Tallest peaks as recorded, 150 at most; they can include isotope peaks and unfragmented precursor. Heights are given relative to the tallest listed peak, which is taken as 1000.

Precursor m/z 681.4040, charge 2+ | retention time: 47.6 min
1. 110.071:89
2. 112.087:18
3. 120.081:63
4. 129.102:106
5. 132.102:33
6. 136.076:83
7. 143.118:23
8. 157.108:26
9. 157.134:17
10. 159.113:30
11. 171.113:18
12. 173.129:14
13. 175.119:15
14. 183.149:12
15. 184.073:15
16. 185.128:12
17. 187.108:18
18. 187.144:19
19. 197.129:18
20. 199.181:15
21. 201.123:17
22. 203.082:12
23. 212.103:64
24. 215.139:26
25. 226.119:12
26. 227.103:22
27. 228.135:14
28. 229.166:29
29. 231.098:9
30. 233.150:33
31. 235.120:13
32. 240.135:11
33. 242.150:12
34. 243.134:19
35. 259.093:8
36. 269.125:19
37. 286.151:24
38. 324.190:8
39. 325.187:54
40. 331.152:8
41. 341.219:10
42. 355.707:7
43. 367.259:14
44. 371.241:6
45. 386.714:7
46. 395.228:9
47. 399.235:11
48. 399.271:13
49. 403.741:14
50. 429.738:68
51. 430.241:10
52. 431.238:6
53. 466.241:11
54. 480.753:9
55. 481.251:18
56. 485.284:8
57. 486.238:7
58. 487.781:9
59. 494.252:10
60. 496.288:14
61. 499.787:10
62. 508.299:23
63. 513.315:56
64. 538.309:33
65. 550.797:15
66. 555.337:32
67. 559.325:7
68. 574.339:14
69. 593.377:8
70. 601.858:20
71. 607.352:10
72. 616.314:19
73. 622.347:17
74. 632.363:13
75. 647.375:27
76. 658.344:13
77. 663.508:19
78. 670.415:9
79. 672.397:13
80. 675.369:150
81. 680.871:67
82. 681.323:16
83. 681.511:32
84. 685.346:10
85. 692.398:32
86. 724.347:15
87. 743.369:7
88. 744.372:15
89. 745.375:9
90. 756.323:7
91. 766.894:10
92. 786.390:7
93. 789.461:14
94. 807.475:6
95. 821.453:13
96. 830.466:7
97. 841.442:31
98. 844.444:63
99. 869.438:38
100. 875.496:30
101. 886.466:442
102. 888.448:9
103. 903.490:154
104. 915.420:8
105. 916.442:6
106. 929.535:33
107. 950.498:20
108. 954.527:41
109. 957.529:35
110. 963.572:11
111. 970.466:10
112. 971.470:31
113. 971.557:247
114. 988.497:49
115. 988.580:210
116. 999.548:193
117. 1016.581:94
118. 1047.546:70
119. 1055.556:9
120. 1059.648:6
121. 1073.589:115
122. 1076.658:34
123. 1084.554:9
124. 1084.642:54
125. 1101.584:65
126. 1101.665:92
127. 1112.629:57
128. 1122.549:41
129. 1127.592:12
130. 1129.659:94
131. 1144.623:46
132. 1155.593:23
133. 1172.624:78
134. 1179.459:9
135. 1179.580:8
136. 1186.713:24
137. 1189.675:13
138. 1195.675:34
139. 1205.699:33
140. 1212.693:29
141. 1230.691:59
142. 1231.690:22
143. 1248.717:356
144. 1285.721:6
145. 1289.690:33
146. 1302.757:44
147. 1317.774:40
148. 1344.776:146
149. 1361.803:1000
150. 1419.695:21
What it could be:
  REIRHPNIITL, 0.99
Modifications: none; Monoisotopic mass: 1360.7939 Da; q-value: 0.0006; Source protein: Death-associated protein kinase 3 (DAPK3, O43293); Position in protein: 69-79; Precursor neutral mass: 1360.793 Da; Order not shown by the fragments: none
What each peak is: 110.071: imm H | 112.087: imm R-NH3 | 132.102: y1 | 215.139: y2-H2O | 233.150: y2 | 269.125: b2-NH3 | 286.151: b2 | 325.187: int PNI | 341.219: int NII | 371.241: a3 | 386.714: b6-NH3++ | 395.228: b6++ | 399.235: b3 | 499.787: b8-H2O++ | 538.309: b4-NH3 | 555.337: b4 | 670.415: y6 | 672.397: precursor-H2O++ | 675.369: b5-NH3 | 692.398: b5 | 807.475: y7 | 875.496: a7 | 886.466: b7-NH3 | 903.490: b7 | 963.572: y8 | 988.580: a8 | 999.548: b8-NH3 | 1016.581: b8 | 1076.658: y9 | 1101.665: a9 | 1112.629: b9-NH3 | 1129.659: b9 | 1205.699: y10 | 1212.693: b10-H2O | 1361.803: precursor
Further peaks fit a co-eluting peptide: SVQPEELIYQR [z=2] - 175.119: y1 | 187.108: b2 | 466.241: y3 | 821.453: y6 | 950.498: y7 | 1047.546: y8

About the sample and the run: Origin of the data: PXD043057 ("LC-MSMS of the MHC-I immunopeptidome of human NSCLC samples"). The sample was sourced from Homo sapiens. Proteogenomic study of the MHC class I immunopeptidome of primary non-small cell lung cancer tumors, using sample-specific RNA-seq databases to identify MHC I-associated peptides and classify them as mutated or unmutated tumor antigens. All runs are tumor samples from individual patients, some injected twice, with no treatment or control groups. Sample conditions: material: lung tumor tissue; clinical group: non-small cell lung carcinoma; extract: MHC class I immunoprecipitation (W6/32), eluted peptides. No protease was added before measurement. Spectrometer: orbitrap.